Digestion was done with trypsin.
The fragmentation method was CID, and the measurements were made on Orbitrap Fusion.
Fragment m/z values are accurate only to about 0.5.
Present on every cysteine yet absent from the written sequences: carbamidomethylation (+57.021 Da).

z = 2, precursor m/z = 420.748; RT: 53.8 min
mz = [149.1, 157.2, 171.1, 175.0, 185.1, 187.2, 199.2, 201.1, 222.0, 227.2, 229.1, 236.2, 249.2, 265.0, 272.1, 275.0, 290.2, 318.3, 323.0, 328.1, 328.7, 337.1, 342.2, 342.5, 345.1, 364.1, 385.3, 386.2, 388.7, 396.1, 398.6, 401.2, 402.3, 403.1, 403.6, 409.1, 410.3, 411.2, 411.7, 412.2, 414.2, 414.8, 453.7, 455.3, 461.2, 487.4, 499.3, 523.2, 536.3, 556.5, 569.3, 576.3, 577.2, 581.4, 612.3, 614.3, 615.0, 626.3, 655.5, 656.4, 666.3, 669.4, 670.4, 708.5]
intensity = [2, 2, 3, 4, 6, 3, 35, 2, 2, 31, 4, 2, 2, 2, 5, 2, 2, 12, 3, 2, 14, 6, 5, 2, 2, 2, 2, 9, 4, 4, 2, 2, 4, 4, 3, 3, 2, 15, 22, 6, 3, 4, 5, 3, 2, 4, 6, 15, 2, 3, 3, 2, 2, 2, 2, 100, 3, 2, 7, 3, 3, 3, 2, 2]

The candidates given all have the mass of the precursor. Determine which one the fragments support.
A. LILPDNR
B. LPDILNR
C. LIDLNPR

Choice C (LIDLNPR). Matched b and y ions stand at 5 for A, 4 for B and 11 for C.

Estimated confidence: near certain, 99%
Ion assignments: a2 199.2, b2 227.2, b3 342.2, y3 386.2, precursor-18^2+ 411.7, b4 455.3, y4 499.3, b5 569.3, y5 614.3, b6 666.3